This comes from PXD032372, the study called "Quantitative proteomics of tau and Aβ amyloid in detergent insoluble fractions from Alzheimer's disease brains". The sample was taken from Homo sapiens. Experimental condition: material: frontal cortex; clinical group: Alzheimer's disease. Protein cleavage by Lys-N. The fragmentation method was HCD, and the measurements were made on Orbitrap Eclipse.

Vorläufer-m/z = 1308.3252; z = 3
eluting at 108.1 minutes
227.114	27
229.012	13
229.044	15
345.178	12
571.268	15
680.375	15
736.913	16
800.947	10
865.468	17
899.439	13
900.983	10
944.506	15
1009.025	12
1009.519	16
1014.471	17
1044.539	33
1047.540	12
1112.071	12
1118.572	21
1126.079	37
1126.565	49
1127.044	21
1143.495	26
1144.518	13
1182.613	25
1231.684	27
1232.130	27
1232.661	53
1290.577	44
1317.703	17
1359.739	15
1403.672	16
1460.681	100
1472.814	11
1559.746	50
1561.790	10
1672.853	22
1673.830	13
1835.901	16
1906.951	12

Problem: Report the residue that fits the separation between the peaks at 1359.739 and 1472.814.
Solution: The spacing of 113.075 matches leucine or isoleucine (L/I), whose residue mass is 113.084.

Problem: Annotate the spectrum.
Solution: 227.114 [y(2)]; 345.178 [b(3)]; 571.268 [y(5)]; 680.375 [b(13)^2+]; 736.913 [b(14)^2+]; 800.947 [b(15)^2+]; 865.468 [b(16)^2+]; 899.439 [y(8)]; 900.983 [b(17)^2+]; 944.506 [b(18)^2+]; 1009.025 [b(19)^2+]; 1009.519 [b(19)^2+ isotope]; 1014.471 [y(9)]; 1044.539 [b(20)^2+]; 1047.540 [b(9)]; 1126.079 [b(21)^2+]; 1143.495 [y(10)]; 1182.613 [b(22)^2+]; 1231.684 [b(11)]; 1232.130 [b(23)^2+]; 1290.577 [y(11)]; 1359.739 [b(13)]; 1403.672 [y(12)]; 1460.681 [y(13)]; 1472.814 [b(14)]; 1559.746 [y(14)]; 1672.853 [y(15)]; 1835.901 [y(16)]; 1906.951 [y(17)]

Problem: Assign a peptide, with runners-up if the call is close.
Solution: KTDLRFQSAAIGALQEASEAYLVGLFEDTNLC(cam)AIHA
Assignment confidence: 0.99
Next best: none found

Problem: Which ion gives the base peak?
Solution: m/z 1460.681: y(13), the last 13 residues (GLFEDTNLCAIHA), charge 1+.